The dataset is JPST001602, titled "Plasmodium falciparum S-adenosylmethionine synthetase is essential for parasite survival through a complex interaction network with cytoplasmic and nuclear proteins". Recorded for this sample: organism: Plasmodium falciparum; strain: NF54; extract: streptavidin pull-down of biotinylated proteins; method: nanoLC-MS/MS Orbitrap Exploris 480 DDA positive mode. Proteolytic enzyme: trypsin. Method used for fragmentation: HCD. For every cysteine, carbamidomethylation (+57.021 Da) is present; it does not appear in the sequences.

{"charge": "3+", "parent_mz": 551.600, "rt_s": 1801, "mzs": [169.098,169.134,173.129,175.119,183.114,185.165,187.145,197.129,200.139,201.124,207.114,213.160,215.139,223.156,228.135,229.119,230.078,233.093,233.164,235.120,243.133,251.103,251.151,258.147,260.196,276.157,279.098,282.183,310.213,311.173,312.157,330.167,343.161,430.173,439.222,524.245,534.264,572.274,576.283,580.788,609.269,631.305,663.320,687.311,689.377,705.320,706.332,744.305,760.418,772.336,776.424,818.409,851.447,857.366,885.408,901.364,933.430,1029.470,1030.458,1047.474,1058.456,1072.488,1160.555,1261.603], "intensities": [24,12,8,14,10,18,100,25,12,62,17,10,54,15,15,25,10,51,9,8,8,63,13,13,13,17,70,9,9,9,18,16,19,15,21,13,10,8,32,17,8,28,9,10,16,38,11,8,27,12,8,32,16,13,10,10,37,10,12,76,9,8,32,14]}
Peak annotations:
LT-CO internal 187.145
LT-H2O internal 197.129
LN-CO internal 200.139
DL-CO internal 201.124
LT internal 215.139
LN internal 228.135
DL internal 229.119
ND internal 230.078
IE internal 243.133
a2 251.103
y2-H2O 258.147
y2 276.157
b2 279.098
DLT-H2O internal 312.157
DLT internal 330.167
LND internal 343.161
EHY internal 430.173
y3 439.222
y8++ 524.245
y9-NH3++ 572.274
y4 576.283
y9++ 580.788
y10++ 631.305
y5-H2O 687.311
y5 705.320
y6 818.409
y7 933.430
y8-H2O 1029.470
y8-NH3 1030.458
y8 1047.474
y9 1160.555
y10 1261.603
Match: YDLTLNDIEHYEK
Conf.: 99%
Alternatives: none found
Modifications: none | Formula: C74H109N17O26 | Calculated monoisotopic mass: 1651.7730 Da | Precursor neutral mass: 1651.778 Da | Order not fixed by the main ion series: Y1-D2, E12-K13